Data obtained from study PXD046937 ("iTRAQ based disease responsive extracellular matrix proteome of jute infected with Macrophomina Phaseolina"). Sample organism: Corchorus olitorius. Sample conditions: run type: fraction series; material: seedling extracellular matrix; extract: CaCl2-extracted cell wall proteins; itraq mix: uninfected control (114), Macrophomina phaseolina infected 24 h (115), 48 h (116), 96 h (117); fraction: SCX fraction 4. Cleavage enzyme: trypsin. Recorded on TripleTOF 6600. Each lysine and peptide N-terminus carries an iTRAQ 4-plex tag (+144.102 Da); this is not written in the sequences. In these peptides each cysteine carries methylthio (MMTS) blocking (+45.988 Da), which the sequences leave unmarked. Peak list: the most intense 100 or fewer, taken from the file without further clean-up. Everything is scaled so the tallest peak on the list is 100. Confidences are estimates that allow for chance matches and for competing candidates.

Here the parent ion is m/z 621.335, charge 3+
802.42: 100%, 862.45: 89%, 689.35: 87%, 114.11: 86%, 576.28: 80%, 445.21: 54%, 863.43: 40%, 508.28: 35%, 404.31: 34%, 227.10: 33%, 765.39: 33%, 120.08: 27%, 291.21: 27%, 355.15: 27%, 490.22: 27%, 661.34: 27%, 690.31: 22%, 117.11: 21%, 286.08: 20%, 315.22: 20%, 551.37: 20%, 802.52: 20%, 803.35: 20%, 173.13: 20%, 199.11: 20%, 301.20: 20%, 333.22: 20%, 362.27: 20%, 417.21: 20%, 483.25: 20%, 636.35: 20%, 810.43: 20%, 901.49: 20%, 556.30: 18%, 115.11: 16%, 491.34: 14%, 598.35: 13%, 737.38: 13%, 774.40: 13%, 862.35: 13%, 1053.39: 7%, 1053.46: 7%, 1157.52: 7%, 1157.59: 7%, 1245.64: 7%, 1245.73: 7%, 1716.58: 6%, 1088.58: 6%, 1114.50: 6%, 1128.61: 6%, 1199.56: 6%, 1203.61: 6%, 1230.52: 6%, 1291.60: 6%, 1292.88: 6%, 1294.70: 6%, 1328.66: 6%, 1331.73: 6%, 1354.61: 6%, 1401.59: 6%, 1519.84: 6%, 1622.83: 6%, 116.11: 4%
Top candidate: QGDMLLVVPEGAYAVR (0.99)
Modified residues: only the fixed ones
Chemical formula: C80[13C]3H136N21[15N]O24S
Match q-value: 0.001
From protein: DUF642 domain-containing protein (COLO4_23985, A0A1R3IDP8)
Species: Corchorus olitorius
Precursor neutral mass: 1860.983 Da
Identified fragments: 114.11 = tag reporter, 115.11 = tag reporter, 116.11 = tag reporter, 117.11 = tag reporter, 445.21 = b3, 508.28 = y4, 636.35 = y6, 689.35 = b5, 765.39 = y7, 802.42 = b6, 862.45 = y8, 901.49 = b7